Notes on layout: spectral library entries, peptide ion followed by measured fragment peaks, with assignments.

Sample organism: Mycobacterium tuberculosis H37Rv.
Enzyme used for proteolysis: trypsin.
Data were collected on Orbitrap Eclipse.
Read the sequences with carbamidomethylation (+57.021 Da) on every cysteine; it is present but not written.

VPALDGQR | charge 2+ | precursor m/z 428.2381
110.065: 2
110.071: 22
112.075: 3
115.087: 3
120.044: 2
120.081: 4
127.087: 3
128.070: 2
129.102: 12
130.086: 29
136.075: 12
141.102: 24 <internal PA-CO>
143.117: 4
147.113: 6
152.071: 3
155.081: 3
157.096: 6
157.133: 3
158.092: 7 <y1-NH3>
159.077: 4
169.097: 27 <internal PA>
169.133: 14 <a2>
173.127: 5
175.105: 8
175.119: 21 <y1>
178.050: 6
181.653: 3
181.668: 3
185.092: 6
187.144: 5
197.128: 11 <b2>
201.122: 4
203.102: 4
204.420: 3
208.953: 3
226.156: 3
227.234: 2
244.164: 5
268.170: 4
282.183: 6 <internal PAL>
321.156: 4
343.165: 3
360.199: 53 <y3>
370.154: 4
378.704: 53 <y7++>
385.256: 9
397.208: 5 <internal PALD>
410.085: 3
425.215: 29
426.224: 7
458.197: 4 <y4-NH3>
475.226: 29 <y4>
490.018: 3
499.336: 9
540.242: 30
557.821: 3
588.311: 57 <y5>
634.940: 3
653.326: 38
659.253: 3
659.348: 100 <y6>
659.474: 3
754.372: 7
756.398: 30 <y7>
Certainty: firm

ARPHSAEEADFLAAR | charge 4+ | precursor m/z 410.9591
110.071: 7 <imm H>
115.086: 7
120.080: 90 <imm F>
127.086: 4
155.081: 9
157.133: 14 <internal LA-CO>
158.092: 17 <y1-NH3>
159.077: 4 <internal SA>
173.092: 4
175.119: 45 <y1>
177.102: 5
181.659: 9
185.128: 6 <internal LA>
187.143: 4
197.128: 6
211.119: 17 <b2-NH3>
217.634: 6
228.145: 9 <b2>
229.130: 12 <y2-NH3>
230.999: 5
231.632: 6 <b4++>
233.165: 5
235.119: 4 <internal PH>
246.156: 18 <y2>
248.160: 3
261.152: 6
266.143: 11 <b5-H2O++>
275.148: 16 <b5++>
282.155: 7
287.664: 4
288.201: 4
296.670: 7
300.166: 8 <y3-NH3>
301.662: 15 <b6-H2O++>
302.150: 4 <b6-NH3++>
310.667: 23 <b6++>
317.193: 100 <y3>
361.190: 12
366.184: 7 <b7-H2O++>
375.189: 44 <b7++>
425.714: 12
430.278: 36 <y4>
430.705: 7 <b8-H2O++>
435.270: 8
439.710: 47 <b8++>
462.258: 22 <b4>
466.229: 5 <b9-H2O++>
475.229: 11 <b9++>
506.312: 4
523.740: 7 <b10-H2O++>
532.743: 29 <b10++>
549.291: 10 <b5>
577.347: 8 <y5>
592.335: 6 <a6>
603.305: 5 <b6-NH3>
620.332: 17 <b6>
721.384: 7
743.370: 4
744.369: 5
749.372: 14 <b7>
837.339: 5
878.409: 9 <b8>
948.457: 7
1064.476: 32 <b10>
Certainty: firm

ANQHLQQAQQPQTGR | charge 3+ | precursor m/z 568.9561
112.075: 6
121.122: 4
124.519: 4
142.325: 6
142.336: 5
175.118: 7 <y1>
179.859: 5
181.665: 18
183.112: 5
187.054: 6
213.369: 6
226.119: 6 <internal QP>
232.140: 6 <y2>
244.417: 6
246.134: 11
260.133: 6
274.140: 9 <b5-NH3++>
279.654: 19 <y5++>
304.177: 8
311.137: 10
322.202: 9
333.189: 13 <y3>
349.209: 8
355.191: 8
410.708: 8 <b7++>
430.243: 45
446.227: 8 <b8++>
451.212: 12 <b4>
488.284: 29
541.307: 6
551.307: 7
558.301: 100 <y5>
564.288: 12 <b5>
669.337: 9 <y6-NH3>
686.357: 14 <y6>
692.350: 19 <b6>
768.154: 8
814.423: 14 <y7>
820.410: 14 <b7>
841.993: 6
856.977: 7
891.455: 13 <b8>
1203.425: 7
Certainty: firm